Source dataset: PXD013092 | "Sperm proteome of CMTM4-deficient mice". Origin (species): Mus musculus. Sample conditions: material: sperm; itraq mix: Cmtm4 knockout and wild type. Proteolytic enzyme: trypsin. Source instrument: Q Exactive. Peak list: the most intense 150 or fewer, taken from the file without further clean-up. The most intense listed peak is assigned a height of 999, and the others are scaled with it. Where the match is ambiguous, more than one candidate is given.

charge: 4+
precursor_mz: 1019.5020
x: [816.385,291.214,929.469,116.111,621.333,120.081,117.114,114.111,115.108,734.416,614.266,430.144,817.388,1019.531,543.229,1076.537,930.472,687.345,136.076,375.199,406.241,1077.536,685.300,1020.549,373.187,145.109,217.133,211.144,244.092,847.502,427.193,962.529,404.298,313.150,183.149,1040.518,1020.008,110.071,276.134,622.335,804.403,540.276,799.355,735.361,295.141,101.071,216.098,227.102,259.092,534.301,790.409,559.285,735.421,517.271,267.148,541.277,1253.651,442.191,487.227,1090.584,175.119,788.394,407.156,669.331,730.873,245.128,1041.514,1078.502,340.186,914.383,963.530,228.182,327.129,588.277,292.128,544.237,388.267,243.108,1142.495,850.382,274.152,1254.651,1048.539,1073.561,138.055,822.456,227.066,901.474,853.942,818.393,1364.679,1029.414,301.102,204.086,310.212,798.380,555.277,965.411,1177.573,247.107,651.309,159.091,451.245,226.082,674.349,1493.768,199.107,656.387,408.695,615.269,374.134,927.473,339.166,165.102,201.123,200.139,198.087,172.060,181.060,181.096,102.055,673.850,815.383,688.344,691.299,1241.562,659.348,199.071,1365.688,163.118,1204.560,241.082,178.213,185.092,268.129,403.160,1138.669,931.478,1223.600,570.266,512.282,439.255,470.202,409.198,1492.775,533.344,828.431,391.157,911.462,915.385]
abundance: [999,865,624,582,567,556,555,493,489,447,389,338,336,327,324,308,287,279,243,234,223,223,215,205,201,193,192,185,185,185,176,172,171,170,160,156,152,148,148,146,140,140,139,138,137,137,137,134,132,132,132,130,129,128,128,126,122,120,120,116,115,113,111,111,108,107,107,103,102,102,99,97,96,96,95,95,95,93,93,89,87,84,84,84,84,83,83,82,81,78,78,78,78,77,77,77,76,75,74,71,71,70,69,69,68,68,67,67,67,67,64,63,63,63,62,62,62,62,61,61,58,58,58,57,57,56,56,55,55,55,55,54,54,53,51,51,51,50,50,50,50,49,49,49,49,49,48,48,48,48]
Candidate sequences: {"[+144.1021]-ETPSQEIFFQDTPFQNTPSQNIQYQDILSQDK[+144.1021]": "very high"}
Monoisotopic mass: 4073.9738 Da
Precursor mass error: +1.2 ppm
Matched intensity: 64%
Taxon: Mus musculus
Identified fragments:
m/z 101.071: immonium Q
m/z 102.055: immonium E
m/z 114.111: reporter
m/z 115.108: reporter
m/z 116.111: reporter
m/z 117.114: reporter
m/z 120.081: immonium F
m/z 136.076: immonium Y
m/z 145.109: whole tag
m/z 181.096: TP-H2O internal
m/z 185.092: PS internal
m/z 198.087: SQ-H2O internal
m/z 199.107: TP internal
m/z 201.123: LS internal
m/z 216.098: SQ internal
m/z 217.133: PF-CO internal
m/z 243.108: QN internal
m/z 244.092: QD internal
m/z 245.128: PF internal
m/z 274.152: b1
m/z 276.134: FQ internal
m/z 291.214: y1
m/z 292.128: QY internal
m/z 295.141: PSQ-H2O internal
m/z 313.150: PSQ internal
m/z 373.187: PFQ internal
m/z 375.199: b2
m/z 406.241: y2
m/z 407.156: YQD internal
m/z 427.193: PSQN internal
m/z 442.191: PSQE internal
m/z 487.227: PFQN internal
m/z 517.271: y3-NH3
m/z 534.301: y3
m/z 540.276: PSQNI internal
m/z 555.277: PSQEI internal
m/z 559.285: b4
m/z 588.277: PFQNT internal
m/z 621.333: y4
m/z 622.335: y4 iso1
m/z 659.348: a5
m/z 669.331: b5-H2O
m/z 687.345: b5
m/z 688.344: b5 iso1
m/z 734.416: y5
m/z 735.421: y5 iso1
m/z 788.394: a6
m/z 798.380: b6-H2O
m/z 799.355: b6-NH3
m/z 816.385: b6
m/z 817.388: b6 iso1
m/z 818.393: b6 iso2
m/z 847.502: y6
m/z 901.474: a7
m/z 911.462: b7-H2O
m/z 929.469: b7
m/z 930.472: b7 iso1
m/z 931.478: b7 iso2
m/z 962.529: y7
m/z 963.530: y7 iso1
m/z 1048.539: a8
m/z 1073.561: y8-NH3
m/z 1076.537: b8
m/z 1077.536: b8 iso1
m/z 1090.584: y8
m/z 1223.600: b9
m/z 1253.651: y9
m/z 1254.651: y9 iso1
m/z 1364.679: y10-NH3
m/z 1365.688: y10-NH3 iso1